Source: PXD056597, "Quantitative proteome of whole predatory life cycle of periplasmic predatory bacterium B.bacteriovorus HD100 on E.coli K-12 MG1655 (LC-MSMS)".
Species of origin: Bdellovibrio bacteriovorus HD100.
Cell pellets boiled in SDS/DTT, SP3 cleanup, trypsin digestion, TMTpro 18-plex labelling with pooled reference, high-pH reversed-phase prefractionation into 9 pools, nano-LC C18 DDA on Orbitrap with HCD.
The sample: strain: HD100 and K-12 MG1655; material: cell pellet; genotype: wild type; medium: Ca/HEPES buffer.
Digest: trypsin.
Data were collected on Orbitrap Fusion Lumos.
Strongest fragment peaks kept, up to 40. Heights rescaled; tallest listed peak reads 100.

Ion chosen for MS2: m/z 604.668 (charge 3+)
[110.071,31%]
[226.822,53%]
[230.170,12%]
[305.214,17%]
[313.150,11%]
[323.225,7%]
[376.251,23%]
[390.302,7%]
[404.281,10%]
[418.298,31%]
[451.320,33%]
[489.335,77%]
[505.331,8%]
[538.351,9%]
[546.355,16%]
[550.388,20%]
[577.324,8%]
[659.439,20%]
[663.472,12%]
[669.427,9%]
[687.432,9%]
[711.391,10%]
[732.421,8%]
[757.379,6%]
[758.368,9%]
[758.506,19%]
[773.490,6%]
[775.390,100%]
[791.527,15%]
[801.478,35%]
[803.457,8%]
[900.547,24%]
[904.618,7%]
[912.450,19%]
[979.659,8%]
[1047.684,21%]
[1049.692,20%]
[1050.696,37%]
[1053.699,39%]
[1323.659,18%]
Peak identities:
775.390: y6
489.335: b2
801.478: b5
110.071: immonium H
900.547: b6
376.251: b1
659.439: a4
912.450: y7
1323.659: y11
305.214: cleaved tag
313.150: PTN internal
711.391: y6-64
687.432: b4
669.427: b4-18
758.368: y6-17
Call: [TMTpro]-AIPTNVHPM[Oxidation]GWLR
P(correct): 0.99
Formula: C76[13C]7H131N21[15N]2O20S; Monoisotopic mass: 1810.9837 Da; Taxon: Bdellovibrio bacteriovorus; Precursor neutral mass: 1810.982 Da